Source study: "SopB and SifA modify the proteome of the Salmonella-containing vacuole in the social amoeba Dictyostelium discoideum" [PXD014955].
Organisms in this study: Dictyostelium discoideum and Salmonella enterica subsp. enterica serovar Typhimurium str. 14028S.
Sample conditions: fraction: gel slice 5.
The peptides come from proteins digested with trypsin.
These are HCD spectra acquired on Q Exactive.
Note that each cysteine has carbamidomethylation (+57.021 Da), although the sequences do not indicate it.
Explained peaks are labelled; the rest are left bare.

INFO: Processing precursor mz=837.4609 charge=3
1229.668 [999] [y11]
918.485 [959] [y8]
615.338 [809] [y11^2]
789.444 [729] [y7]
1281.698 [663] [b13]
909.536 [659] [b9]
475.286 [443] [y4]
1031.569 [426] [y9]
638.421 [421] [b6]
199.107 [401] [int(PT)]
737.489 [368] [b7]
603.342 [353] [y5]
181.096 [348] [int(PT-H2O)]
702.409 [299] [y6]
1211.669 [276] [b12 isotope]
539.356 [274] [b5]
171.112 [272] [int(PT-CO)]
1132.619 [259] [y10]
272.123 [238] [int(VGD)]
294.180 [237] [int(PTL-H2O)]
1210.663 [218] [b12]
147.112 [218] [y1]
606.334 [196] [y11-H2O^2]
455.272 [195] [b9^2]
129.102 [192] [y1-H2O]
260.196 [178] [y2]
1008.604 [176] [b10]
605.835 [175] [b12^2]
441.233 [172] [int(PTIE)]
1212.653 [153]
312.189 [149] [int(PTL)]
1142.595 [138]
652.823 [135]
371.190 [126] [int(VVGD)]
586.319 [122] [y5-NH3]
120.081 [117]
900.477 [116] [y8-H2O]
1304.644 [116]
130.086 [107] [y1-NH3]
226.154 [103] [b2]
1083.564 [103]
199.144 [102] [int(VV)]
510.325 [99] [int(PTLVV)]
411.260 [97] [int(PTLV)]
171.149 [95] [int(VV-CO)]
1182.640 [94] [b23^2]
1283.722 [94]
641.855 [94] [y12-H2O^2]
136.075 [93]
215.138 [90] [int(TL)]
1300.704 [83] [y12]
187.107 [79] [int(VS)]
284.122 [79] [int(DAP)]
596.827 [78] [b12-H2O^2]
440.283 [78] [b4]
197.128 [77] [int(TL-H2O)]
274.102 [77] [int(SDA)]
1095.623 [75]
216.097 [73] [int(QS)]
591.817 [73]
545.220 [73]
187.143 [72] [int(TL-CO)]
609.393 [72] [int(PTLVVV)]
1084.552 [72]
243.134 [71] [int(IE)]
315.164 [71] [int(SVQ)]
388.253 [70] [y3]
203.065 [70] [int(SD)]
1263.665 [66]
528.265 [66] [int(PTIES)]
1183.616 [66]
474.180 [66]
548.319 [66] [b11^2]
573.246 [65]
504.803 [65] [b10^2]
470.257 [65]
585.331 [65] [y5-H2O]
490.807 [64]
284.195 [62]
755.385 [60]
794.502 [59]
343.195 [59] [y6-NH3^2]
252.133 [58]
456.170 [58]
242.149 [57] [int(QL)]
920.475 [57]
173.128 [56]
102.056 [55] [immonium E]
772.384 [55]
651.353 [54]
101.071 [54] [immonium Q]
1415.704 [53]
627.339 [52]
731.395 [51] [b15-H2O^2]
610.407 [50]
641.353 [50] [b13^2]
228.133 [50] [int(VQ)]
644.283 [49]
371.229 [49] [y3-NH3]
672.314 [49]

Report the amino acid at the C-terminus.
Lysine [K].

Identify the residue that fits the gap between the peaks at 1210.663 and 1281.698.
A residue mass of 71.037, that of alanine (A), matches the observed gap of 71.035.

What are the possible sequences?
KPTLVVVGDVSDAPTIESVQSQLK
Probability: 99%

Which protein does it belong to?
Mitochondrial-processing peptidase subunit alpha-2 (mppA2, Q54F93, Dictyostelium discoideum), residues 421 to 444.